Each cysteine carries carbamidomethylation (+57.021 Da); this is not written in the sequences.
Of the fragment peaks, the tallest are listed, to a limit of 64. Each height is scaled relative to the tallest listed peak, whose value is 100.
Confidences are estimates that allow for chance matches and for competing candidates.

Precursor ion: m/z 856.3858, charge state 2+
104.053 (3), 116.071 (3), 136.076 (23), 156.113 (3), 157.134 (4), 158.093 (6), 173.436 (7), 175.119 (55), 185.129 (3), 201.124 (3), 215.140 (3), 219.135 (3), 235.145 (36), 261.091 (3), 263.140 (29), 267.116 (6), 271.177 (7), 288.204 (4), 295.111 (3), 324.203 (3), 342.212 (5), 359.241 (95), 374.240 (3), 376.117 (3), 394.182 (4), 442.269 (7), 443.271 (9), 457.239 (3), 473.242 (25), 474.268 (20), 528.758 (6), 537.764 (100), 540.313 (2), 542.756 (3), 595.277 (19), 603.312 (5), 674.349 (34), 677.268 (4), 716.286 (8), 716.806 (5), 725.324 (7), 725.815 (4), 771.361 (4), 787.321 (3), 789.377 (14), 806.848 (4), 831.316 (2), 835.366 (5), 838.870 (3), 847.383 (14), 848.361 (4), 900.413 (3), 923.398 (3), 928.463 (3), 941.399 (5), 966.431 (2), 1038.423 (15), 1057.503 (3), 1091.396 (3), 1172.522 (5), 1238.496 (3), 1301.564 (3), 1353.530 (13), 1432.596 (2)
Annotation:
  104.053 M immonium
  136.076 Y immonium
  157.134 AI-CO internal
  158.093 y1-NH3
  175.119 y1
  185.129 AI internal
  235.145 a2
  261.091 ME internal
  263.140 b2
  267.116 YM-CO internal
  271.177 y2-NH3
  288.204 y2
  295.111 YM internal
  342.212 y3-NH3
  359.241 y3
  376.117 MED internal
  394.182 b3
  457.239 y4-NH3
  473.242 y8++
  474.268 y4
  528.758 y9-H2O++
  537.764 y9++
  595.277 y10++
  603.312 y5
  674.349 y6
  677.268 b11++
  716.806 y12-NH3++
  725.324 y12++
  771.361 y7-H2O
  789.377 y7
  806.848 y13++
  847.383 precursor-H2O++
  923.398 b7
  1038.423 b8
  1057.503 y9-NH3
  1172.522 y10-NH3
  1238.496 b10
  1301.564 y11-NH3
  1353.530 b11
  1432.596 y12-NH3
Match: VYMEDERDAEDAIR
Reliability: 0.99
Modified residues: none
Formula: C70H110N20O28S
Intensity explained: 87%
Cleavages seen: 13 of 13
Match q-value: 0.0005
Peptide ends: one end was not made by the enzyme
Residues whose order the peaks leave open: none

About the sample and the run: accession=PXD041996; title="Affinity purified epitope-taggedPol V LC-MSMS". The sample was prepared from Arabidopsis thaliana. Digestion of the proteins employed trypsin. Fragmentation by HCD; spectra measured on Q Exactive.